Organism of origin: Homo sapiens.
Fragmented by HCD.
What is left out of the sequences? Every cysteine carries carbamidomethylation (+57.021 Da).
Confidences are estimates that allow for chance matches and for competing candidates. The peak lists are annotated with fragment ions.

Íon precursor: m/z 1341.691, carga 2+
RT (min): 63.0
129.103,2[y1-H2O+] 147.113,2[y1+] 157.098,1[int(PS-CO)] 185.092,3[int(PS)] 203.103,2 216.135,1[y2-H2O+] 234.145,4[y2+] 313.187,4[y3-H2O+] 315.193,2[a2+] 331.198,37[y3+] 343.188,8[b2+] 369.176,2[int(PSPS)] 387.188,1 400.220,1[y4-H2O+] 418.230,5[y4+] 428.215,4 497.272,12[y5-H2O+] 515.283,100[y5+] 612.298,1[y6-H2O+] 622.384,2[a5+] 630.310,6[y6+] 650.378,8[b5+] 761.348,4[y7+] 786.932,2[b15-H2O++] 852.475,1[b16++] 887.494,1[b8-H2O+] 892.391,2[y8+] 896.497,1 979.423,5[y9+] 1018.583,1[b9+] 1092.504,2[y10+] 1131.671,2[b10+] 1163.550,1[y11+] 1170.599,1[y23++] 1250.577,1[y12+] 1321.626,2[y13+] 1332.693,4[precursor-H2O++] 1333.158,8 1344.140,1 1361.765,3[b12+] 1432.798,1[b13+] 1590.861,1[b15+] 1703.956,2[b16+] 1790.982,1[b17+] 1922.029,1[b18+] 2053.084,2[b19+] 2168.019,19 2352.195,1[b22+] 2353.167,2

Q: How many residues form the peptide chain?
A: 25 amino acid residues.

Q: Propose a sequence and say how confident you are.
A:
* RWPPLPGTLLTEASALSMMDPSPSK 99%

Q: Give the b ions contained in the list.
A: b2, b5, b9, b10, b12, b13, b15, b16, b17, b18, b19 and b22.

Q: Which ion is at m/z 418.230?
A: m/z 418.230 = y4+; the last 4 residues (SPSK), charge 1+.